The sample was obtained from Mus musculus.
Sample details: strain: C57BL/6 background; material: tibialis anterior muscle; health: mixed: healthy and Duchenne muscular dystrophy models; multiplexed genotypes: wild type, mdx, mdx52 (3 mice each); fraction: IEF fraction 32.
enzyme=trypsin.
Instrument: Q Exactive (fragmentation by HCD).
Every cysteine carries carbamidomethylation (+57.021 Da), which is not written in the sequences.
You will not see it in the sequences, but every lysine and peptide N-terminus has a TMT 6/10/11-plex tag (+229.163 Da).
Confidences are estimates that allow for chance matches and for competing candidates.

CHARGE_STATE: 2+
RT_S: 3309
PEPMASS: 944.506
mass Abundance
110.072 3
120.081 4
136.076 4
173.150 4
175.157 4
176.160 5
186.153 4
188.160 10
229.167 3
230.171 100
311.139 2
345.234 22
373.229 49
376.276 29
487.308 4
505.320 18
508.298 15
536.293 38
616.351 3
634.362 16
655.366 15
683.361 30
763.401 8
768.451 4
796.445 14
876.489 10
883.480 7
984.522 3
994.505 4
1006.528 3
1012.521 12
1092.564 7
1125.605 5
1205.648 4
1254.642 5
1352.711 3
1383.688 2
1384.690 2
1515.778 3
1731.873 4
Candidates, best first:
  E[Methyl]YFLSEIEEEK	90%
Mods: methylation on E1; Chemical formula: C81[13C]8H136N14[15N]2O28; Backbone bonds with an ion: 10 of 10; From protein: Kelch-like protein 41 (Klhl41, A2AUC9); Location: 60-70
Peak labels: 120.081 is imm. F, 136.076 is imm. Y, 230.171 is whole tag, 311.139 is int YF, 345.234 is a1, 373.229 is b1, 376.276 is y1, 487.308 is y2-H2O, 505.320 is y2, 508.298 is a2, 536.293 is b2, 616.351 is y3-H2O, 634.362 is y3, 655.366 is a3, 683.361 is b3, 763.401 is y4, 768.451 is a4, 796.445 is b4, 876.489 is y5, 883.480 is b5, 984.522 is a6, 994.505 is b6-H2O, 1012.521 is b6, 1092.564 is y7, 1125.605 is b7, 1205.648 is y8, 1254.642 is b8, 1352.711 is y9, 1383.688 is b9, 1384.690 is b9 M+1, 1515.778 is y10